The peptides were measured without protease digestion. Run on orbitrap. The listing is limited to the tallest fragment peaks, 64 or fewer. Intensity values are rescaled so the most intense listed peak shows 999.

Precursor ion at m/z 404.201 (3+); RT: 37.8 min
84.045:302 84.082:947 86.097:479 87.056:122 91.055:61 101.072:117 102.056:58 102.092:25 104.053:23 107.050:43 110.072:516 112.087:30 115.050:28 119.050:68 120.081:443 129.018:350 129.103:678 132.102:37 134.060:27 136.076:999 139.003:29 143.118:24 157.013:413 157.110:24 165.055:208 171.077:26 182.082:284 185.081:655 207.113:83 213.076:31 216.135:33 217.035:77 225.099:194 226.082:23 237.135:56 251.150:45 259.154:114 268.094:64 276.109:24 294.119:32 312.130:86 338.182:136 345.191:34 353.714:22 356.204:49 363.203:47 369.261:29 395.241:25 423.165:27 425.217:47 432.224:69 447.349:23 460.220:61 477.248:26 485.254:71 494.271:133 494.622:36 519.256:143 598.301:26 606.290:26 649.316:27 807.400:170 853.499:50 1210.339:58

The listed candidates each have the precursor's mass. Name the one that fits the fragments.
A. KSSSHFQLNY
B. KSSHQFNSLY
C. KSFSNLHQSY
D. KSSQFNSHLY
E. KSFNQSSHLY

E
The b and y ions that match come to 2 for A, 2 for B, 3 for C, 4 for D and 7 for E.

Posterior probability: 99%
Ions assigned: {"immonium Q-17": 84.045, "immonium K-17": 84.082, "immonium L/I": 86.097, "immonium N": 87.056, "immonium Q": 101.072, "immonium H": 110.072, "immonium F": 120.081, "immonium Y": 136.076, "y1": 182.082, "b2": 216.135, "int. SSH-18": 294.119, "int. SSH": 312.130, "int. SHL": 338.182, "b3-18": 345.191, "b3": 363.203, "int. SSHL": 425.217, "y3": 432.224, "b4-17": 460.220, "b4": 477.248, "y4": 519.256, "y5": 606.290}